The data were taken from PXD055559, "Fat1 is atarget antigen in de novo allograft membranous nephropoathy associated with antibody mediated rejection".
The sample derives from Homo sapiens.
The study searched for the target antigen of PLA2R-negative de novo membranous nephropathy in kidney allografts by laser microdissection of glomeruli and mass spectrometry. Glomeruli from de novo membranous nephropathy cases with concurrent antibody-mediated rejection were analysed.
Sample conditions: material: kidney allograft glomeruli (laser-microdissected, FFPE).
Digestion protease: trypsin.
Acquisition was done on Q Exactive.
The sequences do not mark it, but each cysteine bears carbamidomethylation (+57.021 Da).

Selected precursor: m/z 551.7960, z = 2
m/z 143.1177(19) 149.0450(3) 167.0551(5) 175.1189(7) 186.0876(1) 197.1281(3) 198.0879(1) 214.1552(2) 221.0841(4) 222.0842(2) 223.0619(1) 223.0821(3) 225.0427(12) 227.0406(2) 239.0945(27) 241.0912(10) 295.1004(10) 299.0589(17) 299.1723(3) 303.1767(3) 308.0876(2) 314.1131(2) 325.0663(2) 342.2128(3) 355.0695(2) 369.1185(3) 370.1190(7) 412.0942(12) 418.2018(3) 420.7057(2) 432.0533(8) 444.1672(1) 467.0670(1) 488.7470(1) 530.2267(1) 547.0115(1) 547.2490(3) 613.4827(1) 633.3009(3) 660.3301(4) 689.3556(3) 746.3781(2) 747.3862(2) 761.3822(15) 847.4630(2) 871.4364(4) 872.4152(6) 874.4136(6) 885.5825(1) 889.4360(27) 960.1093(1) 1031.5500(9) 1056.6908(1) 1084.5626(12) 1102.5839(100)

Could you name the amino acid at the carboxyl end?
R = arginine.

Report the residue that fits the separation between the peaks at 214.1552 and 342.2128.
The distance between the peaks is 128.0576, which fits the residue mass of glutamine (Q), 128.0586.

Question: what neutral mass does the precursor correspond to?
In daltons, 1101.577, from (m/z − 1.00728) × 2.

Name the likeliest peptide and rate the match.
AK[Methyl]QTLENER (90%)

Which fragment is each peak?
175.12: y1, 418.20: y3, 547.25: y4, 660.33: y5, 761.38: y6, 889.44: y7, 1031.55: y8, 214.16: b2, 342.21: b3, 530.23: y4-NH3, 871.44: y7-H2O, 872.42: y7-NH3, 197.13: b2-NH3, 1102.58: precursor

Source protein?
Myosin-9 (MYH9, P35579), residues 1218 to 1226.

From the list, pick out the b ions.
b2 and b3.